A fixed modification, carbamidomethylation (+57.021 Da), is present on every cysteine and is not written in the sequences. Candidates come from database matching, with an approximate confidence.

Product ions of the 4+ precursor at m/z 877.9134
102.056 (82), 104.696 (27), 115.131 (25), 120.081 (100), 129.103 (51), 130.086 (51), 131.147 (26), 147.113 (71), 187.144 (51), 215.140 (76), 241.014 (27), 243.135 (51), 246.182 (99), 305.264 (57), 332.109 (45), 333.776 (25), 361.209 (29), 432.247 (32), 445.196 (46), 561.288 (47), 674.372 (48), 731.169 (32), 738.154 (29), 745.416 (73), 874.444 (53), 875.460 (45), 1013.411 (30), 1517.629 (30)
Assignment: LTDDLSGAEELFELAREEGDDDTLEAIEADVK (0.90)
Mods: none
Monoisotopic mass: 3507.6264 Da
Mass error: -0.6 ppm
Intensity explained: 74%
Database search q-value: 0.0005
Protein match: Peptide chain release factor 2 (prfB, A0AAE5ZBJ8)
Organism: Cupriavidus necator
Precursor neutral mass: 3507.624 Da
Order taken from the database: L1-T2, L5-L24
Labelled peaks: 147.113 is y1, 246.182 is y2, 361.209 is y3, 432.247 is y4, 561.288 is y5, 674.372 is y6, 745.416 is y7, 874.444 is y8, 215.140 is b2, 445.196 is b4, 129.103 is y1-H2O, 130.086 is y1-NH3, 187.144 is a2, 243.135 is int EL, 332.109 is int TDD, 102.056 is immonium E, 120.081 is immonium F

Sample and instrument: The sample was prepared from Cupriavidus necator H16. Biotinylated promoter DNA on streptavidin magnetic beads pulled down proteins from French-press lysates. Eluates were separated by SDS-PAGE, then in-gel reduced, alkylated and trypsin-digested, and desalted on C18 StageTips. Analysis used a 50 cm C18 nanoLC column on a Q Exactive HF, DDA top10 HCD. The digestion used trypsin. Which instrument? Q Exactive HF. Where isotope peaks gave a fragment's charge, it was converted to its singly charged m/z.